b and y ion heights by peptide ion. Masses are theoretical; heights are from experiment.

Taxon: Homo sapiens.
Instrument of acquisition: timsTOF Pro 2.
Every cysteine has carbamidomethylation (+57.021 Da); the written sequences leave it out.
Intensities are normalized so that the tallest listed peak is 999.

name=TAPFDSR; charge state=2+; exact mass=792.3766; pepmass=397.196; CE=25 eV
m/z,rel_int,assignment
262.151,285,y2
377.178,412,y3
417.213,140,b4
524.246,404,y4
621.299,999,y5

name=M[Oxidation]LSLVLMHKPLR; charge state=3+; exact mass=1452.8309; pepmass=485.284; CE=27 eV
m/z,rel_int,assignment
385.256,967,y3
447.771,878,y7²⁺
497.305,999,y8²⁺
513.351,370,y4
553.847,902,y9²⁺
560.311,548,b5
597.363,910,y10²⁺
650.410,81,y5
653.905,725,y11²⁺
781.450,822,y6
894.534,862,y7
993.603,491,y8

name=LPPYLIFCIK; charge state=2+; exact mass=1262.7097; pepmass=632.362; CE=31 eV
m/z,rel_int,assignment
420.228,584,y3
567.296,984,y4
584.344,67,b5
680.380,533,y5
697.428,999,b6
956.527,333,y7
1053.580,311,y8
1150.633,607,y9

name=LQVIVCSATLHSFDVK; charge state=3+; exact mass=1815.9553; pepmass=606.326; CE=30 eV
m/z,rel_int,assignment
242.150,657,b2
341.218,725,b3
454.302,542,b4
508.277,548,y4
595.309,348,y5
632.803,548,y11²⁺
682.337,817,y12²⁺
732.367,896,y6
738.879,782,y13²⁺
788.414,679,y14²⁺
845.452,885,y7
946.499,63,y8
1104.568,440,y10
1264.599,999,y11
1363.667,137,y12